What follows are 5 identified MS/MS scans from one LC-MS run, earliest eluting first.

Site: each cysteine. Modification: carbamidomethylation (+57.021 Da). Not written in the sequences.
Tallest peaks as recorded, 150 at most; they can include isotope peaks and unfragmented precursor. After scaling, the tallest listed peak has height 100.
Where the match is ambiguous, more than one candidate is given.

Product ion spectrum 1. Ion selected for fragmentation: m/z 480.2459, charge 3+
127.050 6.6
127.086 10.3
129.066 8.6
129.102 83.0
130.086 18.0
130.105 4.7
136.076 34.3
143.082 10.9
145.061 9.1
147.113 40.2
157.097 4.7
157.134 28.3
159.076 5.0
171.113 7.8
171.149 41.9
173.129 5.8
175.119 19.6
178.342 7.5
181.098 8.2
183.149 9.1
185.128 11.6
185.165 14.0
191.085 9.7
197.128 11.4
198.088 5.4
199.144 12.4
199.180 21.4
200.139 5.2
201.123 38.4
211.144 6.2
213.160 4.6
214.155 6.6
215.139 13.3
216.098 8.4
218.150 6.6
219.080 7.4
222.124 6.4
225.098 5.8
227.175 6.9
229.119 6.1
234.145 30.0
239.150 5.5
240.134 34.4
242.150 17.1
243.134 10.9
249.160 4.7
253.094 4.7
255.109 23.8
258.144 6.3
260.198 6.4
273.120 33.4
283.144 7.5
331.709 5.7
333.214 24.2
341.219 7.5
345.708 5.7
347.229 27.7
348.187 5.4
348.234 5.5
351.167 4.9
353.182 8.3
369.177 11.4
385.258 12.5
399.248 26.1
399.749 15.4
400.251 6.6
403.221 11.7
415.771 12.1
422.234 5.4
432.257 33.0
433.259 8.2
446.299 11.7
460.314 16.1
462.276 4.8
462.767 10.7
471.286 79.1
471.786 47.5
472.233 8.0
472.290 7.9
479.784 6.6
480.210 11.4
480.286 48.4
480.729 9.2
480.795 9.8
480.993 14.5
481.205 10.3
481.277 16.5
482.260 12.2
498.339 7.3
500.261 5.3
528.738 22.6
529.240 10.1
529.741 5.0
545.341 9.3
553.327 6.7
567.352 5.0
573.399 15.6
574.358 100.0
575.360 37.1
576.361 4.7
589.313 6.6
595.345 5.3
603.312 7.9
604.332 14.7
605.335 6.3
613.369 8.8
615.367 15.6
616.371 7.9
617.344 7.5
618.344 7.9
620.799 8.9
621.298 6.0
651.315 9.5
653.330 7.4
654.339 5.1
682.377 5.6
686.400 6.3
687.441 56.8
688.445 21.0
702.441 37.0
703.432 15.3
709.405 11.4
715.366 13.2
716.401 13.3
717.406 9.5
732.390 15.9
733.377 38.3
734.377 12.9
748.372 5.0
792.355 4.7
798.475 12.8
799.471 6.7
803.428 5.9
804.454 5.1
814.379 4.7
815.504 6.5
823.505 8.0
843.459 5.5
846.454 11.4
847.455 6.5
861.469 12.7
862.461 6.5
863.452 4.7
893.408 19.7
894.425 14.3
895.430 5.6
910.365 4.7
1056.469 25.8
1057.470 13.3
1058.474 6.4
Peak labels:
147.113 y1+ +K
618.344 y5+
733.377 y6+ +D
893.408 y7+ +C
1056.469 y8+ +Y
528.738 y8++
620.799 y10++ +AI
199.144 b2+ +VV
129.102 y1-H2O+
130.086 y1-NH3+
471.286 y4-H2O+
715.366 y6-H2O+
171.149 a2+
136.076 imm. Y
130.105 y1-H2O+ 13C
472.290 y4-H2O+ 13C
529.240 y8++ 13C
529.741 y8++ 13C2
621.298 y10++ 13C
734.377 y6+ 13C
1057.470 y8+ 13C
1058.474 y8+ 13C2
Candidate: VVAIYCDEDKVK (confidence 0.99)
Mods: only the fixed ones | Calculated mass: 1437.7174 Da | Observed mass: 1437.716 Da

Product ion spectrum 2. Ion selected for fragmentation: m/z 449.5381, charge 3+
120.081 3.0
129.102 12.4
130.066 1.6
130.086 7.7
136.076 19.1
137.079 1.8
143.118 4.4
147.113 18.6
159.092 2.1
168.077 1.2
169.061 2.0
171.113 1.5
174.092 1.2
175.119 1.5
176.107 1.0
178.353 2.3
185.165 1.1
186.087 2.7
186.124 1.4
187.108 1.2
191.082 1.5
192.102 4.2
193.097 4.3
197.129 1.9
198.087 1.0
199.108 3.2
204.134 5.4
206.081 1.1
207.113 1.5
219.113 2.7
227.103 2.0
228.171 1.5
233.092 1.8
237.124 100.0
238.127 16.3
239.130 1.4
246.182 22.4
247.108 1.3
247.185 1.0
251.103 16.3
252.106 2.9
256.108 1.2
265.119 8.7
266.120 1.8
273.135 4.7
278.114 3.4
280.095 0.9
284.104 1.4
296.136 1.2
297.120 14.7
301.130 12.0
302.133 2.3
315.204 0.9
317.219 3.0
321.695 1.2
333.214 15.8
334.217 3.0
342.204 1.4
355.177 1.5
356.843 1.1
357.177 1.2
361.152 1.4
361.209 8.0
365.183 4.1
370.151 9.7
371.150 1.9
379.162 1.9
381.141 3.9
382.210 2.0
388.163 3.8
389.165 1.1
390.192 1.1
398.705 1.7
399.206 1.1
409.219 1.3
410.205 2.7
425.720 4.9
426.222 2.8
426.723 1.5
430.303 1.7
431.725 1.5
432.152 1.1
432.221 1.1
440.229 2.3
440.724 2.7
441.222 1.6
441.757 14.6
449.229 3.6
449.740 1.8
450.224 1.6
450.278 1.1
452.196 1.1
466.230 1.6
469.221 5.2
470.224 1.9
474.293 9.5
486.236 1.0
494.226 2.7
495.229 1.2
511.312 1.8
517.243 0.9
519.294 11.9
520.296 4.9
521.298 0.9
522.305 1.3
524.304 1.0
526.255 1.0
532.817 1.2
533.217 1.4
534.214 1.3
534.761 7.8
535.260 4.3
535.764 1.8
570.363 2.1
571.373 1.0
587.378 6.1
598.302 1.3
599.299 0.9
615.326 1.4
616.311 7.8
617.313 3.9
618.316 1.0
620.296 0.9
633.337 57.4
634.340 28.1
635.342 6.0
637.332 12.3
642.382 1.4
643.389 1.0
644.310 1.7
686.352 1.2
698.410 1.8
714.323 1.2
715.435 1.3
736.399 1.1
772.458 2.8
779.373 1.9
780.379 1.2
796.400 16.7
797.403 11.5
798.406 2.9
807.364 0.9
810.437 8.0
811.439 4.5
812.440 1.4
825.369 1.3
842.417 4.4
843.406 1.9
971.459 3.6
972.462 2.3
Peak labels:
147.113 y1+ +K
842.417 y6+
971.459 y7+ +E
486.236 y7++
534.761 y8++ +P
356.843 y8+++
129.102 y1-H2O+
130.086 y1-NH3+
526.255 y8-NH3++
251.103 a2+
120.081 imm. F
136.076 imm. Y
137.079 imm. Y 13C
252.106 a2+ 13C
357.177 y8+++ 13C
535.260 y8++ 13C
535.764 y8++ 13C2
972.462 y7+ 13C
Candidate: DYPENFRYDK (confidence 0.90)
Mods: none | Calculated mass: 1345.5939 Da | Observed mass: 1345.592 Da
Likely co-fragmented peptide: TYNWSVK (2+), giving y2+ 246.182, b2+ 265.119, y3+ 333.214, b3+ 379.162, y4+ 519.294, y5+ 633.337, y6+ 796.400

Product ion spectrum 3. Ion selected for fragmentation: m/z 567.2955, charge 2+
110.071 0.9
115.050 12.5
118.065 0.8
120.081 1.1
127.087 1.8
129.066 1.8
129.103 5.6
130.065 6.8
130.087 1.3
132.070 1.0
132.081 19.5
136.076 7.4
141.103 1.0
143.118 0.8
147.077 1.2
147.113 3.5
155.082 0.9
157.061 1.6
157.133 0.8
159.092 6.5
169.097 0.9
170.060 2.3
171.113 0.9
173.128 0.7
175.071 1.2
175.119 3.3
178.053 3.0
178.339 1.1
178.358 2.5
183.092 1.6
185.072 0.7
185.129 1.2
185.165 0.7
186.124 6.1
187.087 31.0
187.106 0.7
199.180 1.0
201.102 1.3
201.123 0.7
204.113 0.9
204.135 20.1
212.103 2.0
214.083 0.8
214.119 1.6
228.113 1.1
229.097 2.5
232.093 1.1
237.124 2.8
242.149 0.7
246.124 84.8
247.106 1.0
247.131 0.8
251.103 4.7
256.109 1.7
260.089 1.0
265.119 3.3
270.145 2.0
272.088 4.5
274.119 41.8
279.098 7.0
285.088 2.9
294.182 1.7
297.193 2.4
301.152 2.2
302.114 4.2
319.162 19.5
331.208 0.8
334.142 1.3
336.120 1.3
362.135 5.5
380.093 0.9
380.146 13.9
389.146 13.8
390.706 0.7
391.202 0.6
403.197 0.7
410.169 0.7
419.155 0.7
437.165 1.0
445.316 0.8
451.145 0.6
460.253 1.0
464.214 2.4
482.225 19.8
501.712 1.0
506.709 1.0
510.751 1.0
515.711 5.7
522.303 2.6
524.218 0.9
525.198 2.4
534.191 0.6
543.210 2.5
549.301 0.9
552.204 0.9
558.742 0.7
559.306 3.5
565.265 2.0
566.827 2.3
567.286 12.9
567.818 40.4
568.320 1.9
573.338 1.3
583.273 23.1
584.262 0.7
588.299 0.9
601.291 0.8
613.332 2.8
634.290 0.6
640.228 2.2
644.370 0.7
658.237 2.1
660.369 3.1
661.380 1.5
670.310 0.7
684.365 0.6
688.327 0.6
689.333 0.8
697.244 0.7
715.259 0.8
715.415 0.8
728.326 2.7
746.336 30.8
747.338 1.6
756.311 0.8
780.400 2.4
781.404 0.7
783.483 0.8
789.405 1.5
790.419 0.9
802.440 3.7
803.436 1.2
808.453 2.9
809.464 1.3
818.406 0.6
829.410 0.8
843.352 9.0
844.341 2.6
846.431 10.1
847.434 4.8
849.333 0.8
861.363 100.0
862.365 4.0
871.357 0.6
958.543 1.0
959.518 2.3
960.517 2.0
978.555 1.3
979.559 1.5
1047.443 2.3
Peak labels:
175.119 y1+ +R
331.208 y3+ +GV
460.253 y4+ +E
573.338 y5+ +L
660.369 y6+ +S
789.405 y7+ +E
846.431 y8+ +G
959.518 y9+ +L
175.071 b2+ +SS
829.410 y8-NH3+
157.061 b2-H2O+
270.145 b3-H2O+
147.077 a2+
847.434 y8+ 13C
960.517 y9+ 13C
Candidate: SSLGESLEGVR (confidence 0.90)
Mods: none | Calculated mass: 1132.5724 Da | Observed mass: 1132.576 Da
Likely co-fragmented peptide: SWDYTYDGK (2+), giving y1+ 147.113, y2+ 204.135, b2+ 274.119, y3+ 319.162, b3+ 389.146, y4+ 482.225, y5+ 583.273, y6+ 746.336, y7+ 861.363, y8+ 1047.443

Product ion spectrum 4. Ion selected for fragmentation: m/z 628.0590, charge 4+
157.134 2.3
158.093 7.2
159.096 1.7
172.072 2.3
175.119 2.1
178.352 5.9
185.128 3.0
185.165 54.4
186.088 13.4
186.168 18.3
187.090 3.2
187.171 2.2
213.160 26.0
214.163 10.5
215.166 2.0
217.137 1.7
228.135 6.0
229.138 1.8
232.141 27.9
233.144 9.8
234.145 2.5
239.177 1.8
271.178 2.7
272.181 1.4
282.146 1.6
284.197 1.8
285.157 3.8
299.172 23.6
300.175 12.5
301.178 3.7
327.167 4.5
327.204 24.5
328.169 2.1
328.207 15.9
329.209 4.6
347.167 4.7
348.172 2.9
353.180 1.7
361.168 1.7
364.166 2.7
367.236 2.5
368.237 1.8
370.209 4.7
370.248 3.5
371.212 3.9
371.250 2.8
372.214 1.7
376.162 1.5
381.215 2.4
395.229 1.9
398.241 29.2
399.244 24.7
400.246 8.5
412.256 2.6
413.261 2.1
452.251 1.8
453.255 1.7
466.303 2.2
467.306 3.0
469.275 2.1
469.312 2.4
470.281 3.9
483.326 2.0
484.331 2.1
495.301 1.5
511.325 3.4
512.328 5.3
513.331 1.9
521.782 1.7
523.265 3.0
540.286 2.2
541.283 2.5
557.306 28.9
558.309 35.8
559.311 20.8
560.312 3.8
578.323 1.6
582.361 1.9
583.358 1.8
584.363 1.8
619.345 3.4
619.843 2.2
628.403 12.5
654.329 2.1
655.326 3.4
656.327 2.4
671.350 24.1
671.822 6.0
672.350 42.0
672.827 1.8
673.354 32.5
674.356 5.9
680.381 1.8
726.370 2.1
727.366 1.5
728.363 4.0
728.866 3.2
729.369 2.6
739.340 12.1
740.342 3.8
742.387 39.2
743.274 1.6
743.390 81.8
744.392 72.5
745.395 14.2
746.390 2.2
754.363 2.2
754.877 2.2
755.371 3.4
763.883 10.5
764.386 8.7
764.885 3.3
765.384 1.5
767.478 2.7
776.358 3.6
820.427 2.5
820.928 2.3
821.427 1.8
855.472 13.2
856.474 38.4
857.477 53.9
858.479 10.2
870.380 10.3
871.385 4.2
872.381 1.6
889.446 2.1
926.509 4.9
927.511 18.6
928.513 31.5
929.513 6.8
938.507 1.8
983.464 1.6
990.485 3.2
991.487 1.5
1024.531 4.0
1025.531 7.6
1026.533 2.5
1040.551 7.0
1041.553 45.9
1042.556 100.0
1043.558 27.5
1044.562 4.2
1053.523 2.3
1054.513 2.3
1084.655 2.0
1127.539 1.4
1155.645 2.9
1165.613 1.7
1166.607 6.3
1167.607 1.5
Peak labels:
364.166 y3+ +CGK
776.358 y7+
889.446 y8+ +I
990.485 y9+ +T
1127.539 y10+ +H
671.822 y13++ +SGA
728.363 y14++ +L
763.883 y15++ +A
820.427 y16++ +I
523.265 b5+
739.340 b7+ +TD
870.380 b8+ +M
983.464 b9+ +I
754.877 y15-H2O++
755.371 y15-NH3++
361.168 b7-H2O++
728.866 y14++ 13C
729.369 y14++ 13C2
740.342 b7+ 13C
764.386 y15++ 13C
764.885 y15++ 13C2
765.384 y15++ 13C3
820.928 y16++ 13C
821.427 y16++ 13C2
871.385 b8+ 13C
872.381 b8+ 13C2
991.487 y9+ 13C
Candidate: HGLSQTDMIALSGAHTIGFAHCGK (confidence 0.90)
Mods: only the fixed ones | Calculated mass: 2508.2002 Da | Observed mass: 2508.207 Da
Likely co-fragmented peptide: VINALANPIDGR (2+), giving y1+ 175.119, b2+ 213.160, y2+ 232.141, b3+ 327.204, y3+ 347.167, b4+ 398.241, b5+ 511.325, y5+ 557.306, b6+ 582.361, y6+ 671.350, y7+ 742.387, y8+ 855.472, y9+ 926.509, y10+ 1040.551

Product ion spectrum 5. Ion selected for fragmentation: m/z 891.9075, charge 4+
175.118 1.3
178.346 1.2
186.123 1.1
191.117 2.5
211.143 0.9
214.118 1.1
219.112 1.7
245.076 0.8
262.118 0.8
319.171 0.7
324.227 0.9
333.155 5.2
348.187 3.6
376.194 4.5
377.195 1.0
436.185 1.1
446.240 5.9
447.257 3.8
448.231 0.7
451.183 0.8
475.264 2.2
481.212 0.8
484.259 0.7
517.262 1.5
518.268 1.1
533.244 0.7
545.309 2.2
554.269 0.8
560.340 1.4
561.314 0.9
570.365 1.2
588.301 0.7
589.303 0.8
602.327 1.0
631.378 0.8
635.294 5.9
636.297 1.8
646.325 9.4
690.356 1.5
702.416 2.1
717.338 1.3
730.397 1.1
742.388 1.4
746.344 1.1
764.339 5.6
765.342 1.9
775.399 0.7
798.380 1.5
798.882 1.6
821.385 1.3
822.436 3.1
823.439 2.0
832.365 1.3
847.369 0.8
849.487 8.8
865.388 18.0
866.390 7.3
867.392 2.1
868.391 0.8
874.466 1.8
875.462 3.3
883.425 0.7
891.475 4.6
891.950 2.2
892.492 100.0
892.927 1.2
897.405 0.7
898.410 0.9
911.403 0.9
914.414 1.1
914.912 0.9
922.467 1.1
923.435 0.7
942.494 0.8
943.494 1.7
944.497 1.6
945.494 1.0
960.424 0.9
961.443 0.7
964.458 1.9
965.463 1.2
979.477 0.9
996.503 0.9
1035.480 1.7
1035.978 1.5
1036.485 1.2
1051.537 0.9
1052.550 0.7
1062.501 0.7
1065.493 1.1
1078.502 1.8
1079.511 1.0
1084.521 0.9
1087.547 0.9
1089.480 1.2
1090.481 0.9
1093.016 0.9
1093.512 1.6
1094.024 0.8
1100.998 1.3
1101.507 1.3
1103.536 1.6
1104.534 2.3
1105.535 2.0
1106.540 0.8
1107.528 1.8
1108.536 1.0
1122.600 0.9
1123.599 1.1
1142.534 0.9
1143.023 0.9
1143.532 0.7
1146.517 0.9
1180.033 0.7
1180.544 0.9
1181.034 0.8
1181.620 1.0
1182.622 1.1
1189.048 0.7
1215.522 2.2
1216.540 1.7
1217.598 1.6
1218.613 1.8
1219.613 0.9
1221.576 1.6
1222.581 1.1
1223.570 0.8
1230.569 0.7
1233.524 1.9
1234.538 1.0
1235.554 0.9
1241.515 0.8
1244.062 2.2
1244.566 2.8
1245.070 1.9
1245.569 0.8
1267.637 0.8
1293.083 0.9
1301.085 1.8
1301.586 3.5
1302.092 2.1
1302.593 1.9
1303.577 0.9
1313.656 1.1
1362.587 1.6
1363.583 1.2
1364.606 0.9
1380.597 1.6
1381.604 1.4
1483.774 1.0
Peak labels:
175.118 y1+ +R
319.171 y3+ +GS
376.194 y4+ +G
475.264 y5+ +V
635.294 y6+ +C
764.339 y7+ +E
865.388 y8+ +T
964.458 y9+ +V
1078.502 y10+ +N
1093.016 y21++
219.112 b2+ +AF
481.212 b4+ +FD
717.338 b6+ +VH
832.365 b7+ +D
960.424 b8+ +Q
1089.480 b9+ +E
1233.524 b11+ +GS
1380.597 b12+ +F
914.414 b17++
1035.480 b19++ +LE
1100.998 b20++ +M
1180.033 b22++ +TG
1244.062 b23++ +Q
1301.085 b24++ +N
847.369 y8-H2O+
1215.522 b11-H2O+
1362.587 b12-H2O+
1142.534 b21-H2O++
191.117 a2+
214.118 internal-GGV
448.231 internal-PGGVH
561.314 internal-PGGVHL
377.195 y4+ 13C
636.297 y6+ 13C
765.342 y7+ 13C
866.390 y8+ 13C
867.392 y8+ 13C2
868.391 y8+ 13C3
914.912 b17++ 13C
965.463 y9+ 13C
1035.978 b19++ 13C
1036.485 b19++ 13C2
1079.511 y10+ 13C
1090.481 b9+ 13C
1093.512 y21++ 13C
1101.507 b20++ 13C
1180.544 b22++ 13C
1234.538 b11+ 13C
1244.566 b23++ 13C
1245.070 b23++ 13C2
1245.569 b23++ 13C3
1301.586 b24++ 13C
1302.092 b24++ 13C2
1302.593 b24++ 13C3
1363.583 b12-H2O+ 13C
1381.604 b12+ 13C
Candidate: AFFDVHDQEGSFPGGVHLEMTGQNVTECVGGSR (confidence 0.99)
Mods: only the fixed ones | Calculated mass: 3563.5834 Da | Observed mass: 3563.601 Da

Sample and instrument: The sample derives from Arabidopsis thaliana. Total protein from 11-day-old whole seedlings, chloroform-methanol precipitation, urea lysis, DTT/iodoacetamide, overnight tryptic digestion, C18 desalting; label-free LC-MS/MS on an Orbitrap Fusion Lumos. Recorded for this sample: material: whole seedlings; time: 11 days old. Digestion was done with trypsin. Fragment spectra were generated by HCD and measured on Orbitrap Fusion Lumos.